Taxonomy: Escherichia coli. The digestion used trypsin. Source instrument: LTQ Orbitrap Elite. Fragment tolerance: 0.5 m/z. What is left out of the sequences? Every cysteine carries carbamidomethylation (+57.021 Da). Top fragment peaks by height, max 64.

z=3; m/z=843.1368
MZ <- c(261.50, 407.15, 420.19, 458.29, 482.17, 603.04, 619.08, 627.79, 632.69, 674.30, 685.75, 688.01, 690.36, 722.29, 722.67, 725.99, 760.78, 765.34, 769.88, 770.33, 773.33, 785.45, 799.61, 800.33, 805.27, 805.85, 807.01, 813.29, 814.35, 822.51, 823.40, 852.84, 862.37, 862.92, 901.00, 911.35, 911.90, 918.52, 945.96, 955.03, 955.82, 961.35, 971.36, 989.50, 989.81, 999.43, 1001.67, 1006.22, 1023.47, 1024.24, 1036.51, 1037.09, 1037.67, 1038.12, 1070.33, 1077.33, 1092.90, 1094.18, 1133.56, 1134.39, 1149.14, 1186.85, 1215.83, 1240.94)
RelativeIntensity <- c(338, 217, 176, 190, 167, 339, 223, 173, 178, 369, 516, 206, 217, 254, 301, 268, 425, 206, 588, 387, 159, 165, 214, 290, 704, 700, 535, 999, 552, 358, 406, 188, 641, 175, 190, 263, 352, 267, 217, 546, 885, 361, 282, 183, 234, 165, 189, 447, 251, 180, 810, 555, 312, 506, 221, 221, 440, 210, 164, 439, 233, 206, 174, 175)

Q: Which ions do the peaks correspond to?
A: y_7+ = 813.29; y_20++ = 1036.51; y_16++ = 805.85; y_17++ = 862.37; y_15++ = 769.88; y_7+ iso1 = 814.35; y_19++ = 955.03; b_13++ = 685.75; y_21++ = 1092.90; b_16++ = 822.51; y_18++ = 911.90; y_5+ = 603.04; b_9-H2O+ = 971.36; b_8+ = 918.52; b_5+ = 619.08; y_10+ = 1070.33; y_19-H2O++ = 945.96; y_7++ = 407.15; b_15++ = 765.34; b_9+ = 989.50; y_9+ = 999.43; b_22++ = 1133.56

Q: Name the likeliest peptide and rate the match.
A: VGWLYSVIAPGKVSADAPLELVSR
ID confidence: 99%

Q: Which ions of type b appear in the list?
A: b5, b8, b9, b13, b15, b16 and b22.

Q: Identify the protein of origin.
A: Protein YiiM (yiiM, P32157), residues 142 to 165.

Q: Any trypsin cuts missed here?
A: Yes: after K12 (1 in all).

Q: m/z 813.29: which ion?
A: The ion y_7+ gives the peak at m/z 813.29; it corresponds to the last 7 residues (PLELVSR), charge 1+.